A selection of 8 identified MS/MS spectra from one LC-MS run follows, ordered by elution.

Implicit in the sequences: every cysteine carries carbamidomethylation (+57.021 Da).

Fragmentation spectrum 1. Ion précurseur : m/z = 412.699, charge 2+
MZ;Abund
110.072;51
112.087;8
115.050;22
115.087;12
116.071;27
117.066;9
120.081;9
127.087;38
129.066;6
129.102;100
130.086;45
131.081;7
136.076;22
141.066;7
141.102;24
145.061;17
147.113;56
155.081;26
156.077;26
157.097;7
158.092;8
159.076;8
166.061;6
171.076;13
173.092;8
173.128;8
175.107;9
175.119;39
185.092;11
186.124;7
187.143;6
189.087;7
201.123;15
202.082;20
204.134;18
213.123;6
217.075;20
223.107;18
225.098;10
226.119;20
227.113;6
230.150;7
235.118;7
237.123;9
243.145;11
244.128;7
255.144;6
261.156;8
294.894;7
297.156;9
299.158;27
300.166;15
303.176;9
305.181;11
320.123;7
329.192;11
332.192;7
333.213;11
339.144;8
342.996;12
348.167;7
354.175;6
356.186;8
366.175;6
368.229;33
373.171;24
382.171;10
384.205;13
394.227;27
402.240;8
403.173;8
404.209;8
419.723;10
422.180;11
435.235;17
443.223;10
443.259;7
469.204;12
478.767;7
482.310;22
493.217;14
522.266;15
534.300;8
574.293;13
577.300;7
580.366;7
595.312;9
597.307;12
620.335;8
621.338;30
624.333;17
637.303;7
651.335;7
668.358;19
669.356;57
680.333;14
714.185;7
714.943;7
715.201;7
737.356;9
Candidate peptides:
1. SGGTSPYR (0.90)
Formula: C34H53N11O13
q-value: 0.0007
Protein: Uncharacterized protein (A0A0F7SHP1)
Order taken from the database: P6-Y7
Assigned peaks: 175.119 -> y1 | 435.235 -> y3 | 522.266 -> y4 | 680.333 -> y6 | 737.356 -> y7 | 145.061 -> b2 | 202.082 -> b3 | 158.092 -> y1-NH3 | 469.204 -> b6-H2O | 117.066 -> a2 | 112.087 -> immonium R-NH3 | 136.076 -> immonium Y

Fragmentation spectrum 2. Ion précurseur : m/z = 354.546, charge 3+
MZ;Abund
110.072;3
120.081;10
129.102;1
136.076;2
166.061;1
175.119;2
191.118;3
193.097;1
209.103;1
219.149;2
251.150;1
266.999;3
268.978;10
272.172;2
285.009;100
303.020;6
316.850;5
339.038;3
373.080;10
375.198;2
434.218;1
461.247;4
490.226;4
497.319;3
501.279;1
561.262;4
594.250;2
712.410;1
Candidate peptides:
1. IHVSQPKPR (0.90)
Formula: C47H80N16O12
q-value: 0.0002
Protein: Nucleolar GTP-binding protein 1 (A0A0F7SWH5)
Order taken from the database: S4-Q5, P6-K7
Assigned peaks: 175.119 -> y1 | 272.172 -> y2 | 497.319 -> y4 | 712.410 -> y6 | 316.850 -> y8^3+ | 251.150 -> b2 | 110.072 -> immonium H

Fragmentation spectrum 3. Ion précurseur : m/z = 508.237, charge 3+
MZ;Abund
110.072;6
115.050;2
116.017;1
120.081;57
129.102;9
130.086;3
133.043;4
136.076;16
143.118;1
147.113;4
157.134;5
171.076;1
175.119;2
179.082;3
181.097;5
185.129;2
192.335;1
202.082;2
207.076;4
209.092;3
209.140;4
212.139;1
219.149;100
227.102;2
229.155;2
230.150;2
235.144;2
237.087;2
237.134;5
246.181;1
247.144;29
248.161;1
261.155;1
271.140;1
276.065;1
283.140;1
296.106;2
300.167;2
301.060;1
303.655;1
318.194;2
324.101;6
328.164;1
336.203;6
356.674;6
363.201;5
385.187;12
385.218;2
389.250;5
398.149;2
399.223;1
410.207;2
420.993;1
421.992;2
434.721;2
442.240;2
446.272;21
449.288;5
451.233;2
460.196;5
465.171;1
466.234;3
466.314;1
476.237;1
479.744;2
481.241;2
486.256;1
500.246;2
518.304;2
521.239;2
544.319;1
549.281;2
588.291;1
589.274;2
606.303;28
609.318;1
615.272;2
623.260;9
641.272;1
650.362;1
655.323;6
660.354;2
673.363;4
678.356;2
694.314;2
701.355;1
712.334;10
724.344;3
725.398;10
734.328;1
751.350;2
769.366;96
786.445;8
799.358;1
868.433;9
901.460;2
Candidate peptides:
1. HVVLCDSPDDHTK (0.90)
Formula: C63H99N19O23S
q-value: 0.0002
Order taken from the database: H1-V2, S7-P8
Assigned peaks: 147.113 -> y1 | 248.161 -> y2 | 385.218 -> y3 | 500.246 -> y4 | 615.272 -> y5 | 799.358 -> y7 | 237.134 -> b2 | 336.203 -> b3 | 449.288 -> b4 | 609.318 -> b5 | 724.344 -> b6 | 129.102 -> y1-H2O | 130.086 -> y1-NH3 | 230.150 -> y2-H2O | 694.314 -> y6-H2O | 318.194 -> b3-H2O | 209.140 -> a2 | 110.072 -> immonium H | 133.043 -> immonium C(cam)

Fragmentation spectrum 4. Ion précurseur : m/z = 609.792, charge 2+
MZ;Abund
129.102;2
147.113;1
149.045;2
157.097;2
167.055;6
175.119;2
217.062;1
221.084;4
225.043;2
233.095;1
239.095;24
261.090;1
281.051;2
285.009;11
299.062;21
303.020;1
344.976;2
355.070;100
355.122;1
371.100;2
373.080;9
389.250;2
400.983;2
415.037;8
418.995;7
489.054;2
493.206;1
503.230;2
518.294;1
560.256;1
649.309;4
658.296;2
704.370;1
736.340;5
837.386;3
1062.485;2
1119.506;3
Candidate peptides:
1. VGGGDEWEK[GG]K (0.90)
Formula: C52H79N15O19
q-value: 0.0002
Protein: Mov34-domain-containing protein (A0A0F7SNV5)
Order taken from the database: G4-E6
Assigned peaks: 147.113 -> y1 | 389.250 -> y2 | 518.294 -> y3 | 704.370 -> y4 | 503.230 -> y7^2+ | 1062.485 -> y8 | 1119.506 -> y9 | 560.256 -> y9^2+ | 157.097 -> b2 | 129.102 -> a2

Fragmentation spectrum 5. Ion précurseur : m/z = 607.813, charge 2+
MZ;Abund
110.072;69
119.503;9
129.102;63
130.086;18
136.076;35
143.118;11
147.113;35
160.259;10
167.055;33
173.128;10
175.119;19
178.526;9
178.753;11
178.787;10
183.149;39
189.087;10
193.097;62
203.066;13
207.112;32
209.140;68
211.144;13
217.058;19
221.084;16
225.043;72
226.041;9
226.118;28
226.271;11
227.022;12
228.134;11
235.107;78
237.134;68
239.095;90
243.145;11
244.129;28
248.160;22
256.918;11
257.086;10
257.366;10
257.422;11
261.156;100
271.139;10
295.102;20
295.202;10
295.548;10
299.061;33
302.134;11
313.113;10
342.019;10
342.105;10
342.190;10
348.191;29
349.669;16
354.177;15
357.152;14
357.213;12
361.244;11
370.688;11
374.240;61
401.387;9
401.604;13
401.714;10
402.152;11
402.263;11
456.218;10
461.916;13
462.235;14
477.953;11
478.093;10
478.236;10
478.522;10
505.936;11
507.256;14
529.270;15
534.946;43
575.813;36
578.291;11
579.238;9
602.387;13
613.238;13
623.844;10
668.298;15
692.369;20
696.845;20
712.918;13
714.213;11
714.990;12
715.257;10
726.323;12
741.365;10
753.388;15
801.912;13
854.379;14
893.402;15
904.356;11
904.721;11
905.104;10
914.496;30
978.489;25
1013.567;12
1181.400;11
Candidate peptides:
1. HVNM[Oxidation]DIQLTK (0.99)
Formula: C51H87N15O17S
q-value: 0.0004
Protein: Alpha-1,3-glucosyltransferase (A0A0F7SYB2)
Order taken from the database: H1-V2, N3-D5
Assigned peaks: 147.113 -> y1 | 248.160 -> y2 | 361.244 -> y3 | 602.387 -> y5 | 978.489 -> y8 | 237.134 -> b2 | 613.238 -> b5 | 726.323 -> b6 | 854.379 -> b7 | 129.102 -> y1-H2O | 130.086 -> y1-NH3 | 914.496 -> y8-CH4SO | 1013.567 -> y9-CH4SO | 209.140 -> a2 | 575.813 -> precursor-CH4SO^2+ | 110.072 -> immonium H

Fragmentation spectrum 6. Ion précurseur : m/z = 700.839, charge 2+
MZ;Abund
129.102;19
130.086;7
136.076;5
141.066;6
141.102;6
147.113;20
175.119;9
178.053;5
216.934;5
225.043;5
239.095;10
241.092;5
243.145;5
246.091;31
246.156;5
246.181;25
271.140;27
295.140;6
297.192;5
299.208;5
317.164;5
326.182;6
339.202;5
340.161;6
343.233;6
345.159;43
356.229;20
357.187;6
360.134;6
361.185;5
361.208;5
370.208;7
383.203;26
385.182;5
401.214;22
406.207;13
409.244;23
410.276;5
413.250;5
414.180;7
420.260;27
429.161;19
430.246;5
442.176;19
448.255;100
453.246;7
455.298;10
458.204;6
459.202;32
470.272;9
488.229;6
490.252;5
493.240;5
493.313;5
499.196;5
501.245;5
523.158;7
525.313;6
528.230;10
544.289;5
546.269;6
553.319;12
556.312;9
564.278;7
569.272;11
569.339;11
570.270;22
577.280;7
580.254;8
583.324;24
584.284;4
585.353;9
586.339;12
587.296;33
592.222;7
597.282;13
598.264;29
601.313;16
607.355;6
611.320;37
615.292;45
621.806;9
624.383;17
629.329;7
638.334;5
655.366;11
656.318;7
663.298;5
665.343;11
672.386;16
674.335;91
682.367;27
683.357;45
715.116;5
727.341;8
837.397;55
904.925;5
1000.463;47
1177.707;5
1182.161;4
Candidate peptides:
1. ASK[GG]YYPSEDVK (0.99)
Formula: C62H93N15O22
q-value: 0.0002
Protein: Histone acetyltransferase SAGA, TRRAP/TRA1 component, PI-3 kinase superfamily (A0A0F7SLU9)
Order taken from the database: A1-S2
Assigned peaks: 147.113 -> y1 | 246.181 -> y2 | 361.208 -> y3 | 490.252 -> y4 | 577.280 -> y5 | 674.335 -> y6 | 837.397 -> y7 | 1000.463 -> y8 | 621.806 -> y9^2+ | 401.214 -> b3 | 564.278 -> b4 | 727.341 -> b5 | 129.102 -> y1-H2O | 130.086 -> y1-NH3 | 141.066 -> b2-H2O | 383.203 -> b3-H2O | 546.269 -> b4-H2O | 429.161 -> internal PSED | 493.240 -> internal SK[GG]Y | 528.230 -> internal PSEDV | 569.272 -> internal K[GG]YY | 136.076 -> immonium Y

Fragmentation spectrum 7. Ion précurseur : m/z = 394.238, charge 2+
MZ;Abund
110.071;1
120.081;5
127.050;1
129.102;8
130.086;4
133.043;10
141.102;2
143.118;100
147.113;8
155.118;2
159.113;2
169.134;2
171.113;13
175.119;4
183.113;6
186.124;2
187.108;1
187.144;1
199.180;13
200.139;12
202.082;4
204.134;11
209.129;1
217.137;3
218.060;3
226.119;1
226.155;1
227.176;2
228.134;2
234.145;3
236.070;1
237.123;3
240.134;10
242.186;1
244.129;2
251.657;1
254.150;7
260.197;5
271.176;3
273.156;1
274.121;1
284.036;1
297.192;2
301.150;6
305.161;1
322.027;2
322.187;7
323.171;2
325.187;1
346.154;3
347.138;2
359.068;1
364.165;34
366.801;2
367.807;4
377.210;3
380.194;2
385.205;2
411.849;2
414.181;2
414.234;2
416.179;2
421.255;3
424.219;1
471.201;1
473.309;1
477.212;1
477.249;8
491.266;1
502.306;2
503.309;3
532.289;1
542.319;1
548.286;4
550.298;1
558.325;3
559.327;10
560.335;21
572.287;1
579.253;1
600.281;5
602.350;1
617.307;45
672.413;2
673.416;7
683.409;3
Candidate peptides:
1. NLSNVLK (0.90)
Formula: C34H62N10O11
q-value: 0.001
Protein: Putative translation initiation inhibitor UK114/IBM1 (A0A0F7SKI1)
Order taken from the database: N1-L2, N4-V5
Assigned peaks: 147.113 -> y1 | 260.197 -> y2 | 473.309 -> y4 | 560.335 -> y5 | 228.134 -> b2 | 129.102 -> y1-H2O | 130.086 -> y1-NH3 | 242.186 -> y2-H2O | 200.139 -> a2

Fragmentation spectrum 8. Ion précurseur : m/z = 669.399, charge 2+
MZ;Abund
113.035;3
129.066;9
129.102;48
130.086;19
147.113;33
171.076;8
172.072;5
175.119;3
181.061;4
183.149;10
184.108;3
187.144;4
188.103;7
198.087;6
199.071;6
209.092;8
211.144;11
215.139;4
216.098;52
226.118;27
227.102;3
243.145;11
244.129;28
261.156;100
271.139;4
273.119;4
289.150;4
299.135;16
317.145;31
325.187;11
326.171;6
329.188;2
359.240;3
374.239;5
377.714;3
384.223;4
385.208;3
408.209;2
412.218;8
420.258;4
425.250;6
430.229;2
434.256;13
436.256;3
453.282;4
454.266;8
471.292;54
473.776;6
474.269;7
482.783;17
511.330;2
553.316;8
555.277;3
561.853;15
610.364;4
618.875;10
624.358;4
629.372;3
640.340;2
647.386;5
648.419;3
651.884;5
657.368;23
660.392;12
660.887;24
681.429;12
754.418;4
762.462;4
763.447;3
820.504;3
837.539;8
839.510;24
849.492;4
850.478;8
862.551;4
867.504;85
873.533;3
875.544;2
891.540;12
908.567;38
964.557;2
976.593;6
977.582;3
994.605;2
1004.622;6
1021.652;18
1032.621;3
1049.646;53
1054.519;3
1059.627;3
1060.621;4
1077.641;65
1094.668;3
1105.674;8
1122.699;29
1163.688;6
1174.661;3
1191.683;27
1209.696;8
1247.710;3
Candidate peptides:
1. TNTIARPLPINK (0.99)
Formula: C59H104N18O17
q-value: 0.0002
Protein: Phenylalanine--tRNA ligase beta subunit (A0A0F7SK82)
Order taken from the database: A5-R6
Assigned peaks: 147.113 -> y1 | 261.156 -> y2 | 374.239 -> y3 | 471.292 -> y4 | 681.429 -> y6 | 908.567 -> y8 | 1021.652 -> y9 | 511.330 -> y9^2+ | 1122.699 -> y10 | 561.853 -> y10^2+ | 618.875 -> y11^2+ | 216.098 -> b2 | 317.145 -> b3 | 430.229 -> b4 | 657.368 -> b6 | 329.188 -> b6^2+ | 754.418 -> b7 | 377.714 -> b7^2+ | 867.504 -> b8 | 434.256 -> b8^2+ | 964.557 -> b9 | 482.783 -> b9^2+ | 1077.641 -> b10 | 1191.683 -> b11 | 129.102 -> y1-H2O | 130.086 -> y1-NH3 | 243.145 -> y2-H2O | 244.129 -> y2-NH3 | 453.282 -> y4-H2O | 454.266 -> y4-NH3 | 820.504 -> y7-NH3 | 891.540 -> y8-NH3 | 1004.622 -> y9-NH3 | 1105.674 -> y10-NH3 | 610.364 -> y11-NH3^2+ | 198.087 -> b2-H2O | 199.071 -> b2-NH3 | 299.135 -> b3-H2O | 412.218 -> b4-H2O | 640.340 -> b6-NH3 | 849.492 -> b8-H2O | 850.478 -> b8-NH3 | 425.250 -> b8-H2O^2+ | 473.776 -> b9-H2O^2+ | 474.269 -> b9-NH3^2+ | 1059.627 -> b10-H2O | 1060.621 -> b10-NH3 | 1174.661 -> b11-NH3 | 188.103 -> a2 | 289.150 -> a3 | 629.372 -> a6 | 839.510 -> a8 | 1049.646 -> a10 | 1163.688 -> a11 | 660.392 -> precursor-H2O^2+ | 660.887 -> precursor-NH3^2+ | 183.149 -> internal PL-CO | 187.144 -> internal TI-CO | 211.144 -> internal PL | 215.139 -> internal TI | 325.187 -> internal PIN

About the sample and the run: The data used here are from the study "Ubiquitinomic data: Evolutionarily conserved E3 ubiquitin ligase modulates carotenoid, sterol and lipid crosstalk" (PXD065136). The sample was sourced from Phaffia rhodozyma. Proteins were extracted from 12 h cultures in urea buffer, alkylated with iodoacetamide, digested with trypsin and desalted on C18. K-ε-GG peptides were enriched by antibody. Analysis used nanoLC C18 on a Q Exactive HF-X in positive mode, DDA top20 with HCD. Conditions of this sample: strain: CBS 6938; genotype: wild type; material: cells; time: 12 h culture; extract: K-ε-GG ubiquitin remnant peptide enrichment. The digesting enzyme was trypsin. How were the spectra acquired? On Q Exactive HF-X, using HCD.